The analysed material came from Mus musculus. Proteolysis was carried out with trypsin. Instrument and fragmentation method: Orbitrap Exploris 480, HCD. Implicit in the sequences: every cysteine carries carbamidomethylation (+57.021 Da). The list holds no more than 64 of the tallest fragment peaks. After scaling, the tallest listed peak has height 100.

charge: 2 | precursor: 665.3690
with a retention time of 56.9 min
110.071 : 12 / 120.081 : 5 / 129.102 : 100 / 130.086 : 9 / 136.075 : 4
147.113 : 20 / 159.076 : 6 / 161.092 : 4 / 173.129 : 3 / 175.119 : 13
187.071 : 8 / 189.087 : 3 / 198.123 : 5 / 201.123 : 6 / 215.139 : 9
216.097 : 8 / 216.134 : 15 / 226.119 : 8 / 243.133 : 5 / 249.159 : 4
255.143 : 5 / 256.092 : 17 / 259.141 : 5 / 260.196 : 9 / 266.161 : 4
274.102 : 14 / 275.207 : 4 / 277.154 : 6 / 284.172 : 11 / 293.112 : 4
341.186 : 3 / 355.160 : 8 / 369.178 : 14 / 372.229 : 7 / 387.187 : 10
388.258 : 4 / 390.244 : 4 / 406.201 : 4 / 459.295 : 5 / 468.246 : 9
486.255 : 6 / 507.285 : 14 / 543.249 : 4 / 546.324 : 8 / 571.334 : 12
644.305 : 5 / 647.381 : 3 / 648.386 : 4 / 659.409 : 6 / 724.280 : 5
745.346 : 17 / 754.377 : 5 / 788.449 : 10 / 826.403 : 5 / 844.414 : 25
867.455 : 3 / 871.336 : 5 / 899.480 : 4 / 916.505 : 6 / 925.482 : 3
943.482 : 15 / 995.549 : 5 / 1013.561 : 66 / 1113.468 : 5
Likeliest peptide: TSKPQELSAGALK [0.99]
PTMs: none | Theoretical neutral mass: 1328.7300 Da | Error: -4.9 ppm | Share of listed intensity explained: 49% | Bond coverage: 10 of 12 | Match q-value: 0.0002 | Measured neutral mass: 1328.723 Da | Stretches of unproven order: T1-S2, G10-A11
Peak assignments:
129.102,y1-H2O
130.086,y1-NH3
147.113,y1
161.092,a2
189.087,b2
216.097,int. SAG
260.196,y2
355.160,int. PQE
388.258,y4
459.295,y5
468.246,int. PQEL
507.285,y10++
546.324,y6
571.334,y11++
659.409,y7
788.449,y8
899.480,y9-NH3
916.505,y9
995.549,y10-H2O
1013.561,y10
Likely interfering peptide: DASLVVTTSGDHK (2+), giving b2 187.071, b3 274.102, y2 284.172, b4 387.187, b5 486.255, y5 543.249, y7 745.346, y8 844.414, y9 943.482